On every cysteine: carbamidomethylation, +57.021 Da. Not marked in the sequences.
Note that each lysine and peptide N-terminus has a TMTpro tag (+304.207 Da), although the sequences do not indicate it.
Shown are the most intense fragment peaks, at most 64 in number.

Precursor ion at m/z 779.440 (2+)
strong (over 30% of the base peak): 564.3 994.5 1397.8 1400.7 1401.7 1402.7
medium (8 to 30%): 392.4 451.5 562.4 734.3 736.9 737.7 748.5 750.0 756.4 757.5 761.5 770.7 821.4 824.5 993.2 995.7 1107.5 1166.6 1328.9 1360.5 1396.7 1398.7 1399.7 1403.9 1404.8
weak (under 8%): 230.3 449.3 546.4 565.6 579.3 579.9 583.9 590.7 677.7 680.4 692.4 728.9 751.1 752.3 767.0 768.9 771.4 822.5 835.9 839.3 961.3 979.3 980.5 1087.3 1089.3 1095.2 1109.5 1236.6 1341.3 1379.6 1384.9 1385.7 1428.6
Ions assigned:
m/z 579.3: y2 +QK
m/z 680.4: y3 +T
m/z 824.5: y5 +SG
m/z 994.5: y7 +GL
m/z 1109.5: y8 +D
m/z 1166.6: y9 +G
m/z 583.9: y9 2+
m/z 392.4: b1 +S
m/z 449.3: b2 +G
m/z 564.3: b3 +D
m/z 734.3: b5 +GL
m/z 821.4: b6 +S
m/z 1107.5: b9 +GTQ
m/z 770.7: precursor-H2O 2+
m/z 822.5: b6 isotope
m/z 995.7: y7 isotope
Peptide matches:
1. SGDGLSGTQK	99%
Theoretical neutral mass: 1556.8655 Da; Protein's organism: Mus musculus; Measured neutral mass: 1556.865 Da; Residues the ladder does not order: G4-L5

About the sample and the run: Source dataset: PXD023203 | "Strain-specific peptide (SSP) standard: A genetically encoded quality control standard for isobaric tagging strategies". Sample organism: Mus musculus. Sample conditions: material: liver; mixed channels: liver from 8 mouse strains (129S1/SvImJ, A/J, C57BL/6J, CAST/EiJ, NOD/ShiLtJ, NZO/HlLtJ, PWK/PhJ, WSB/EiJ). The peptides come from proteins digested with trypsin. Note that the data were acquired on Orbitrap Eclipse with CID fragmentation. Fragment m/z values are accurate only to about 0.5.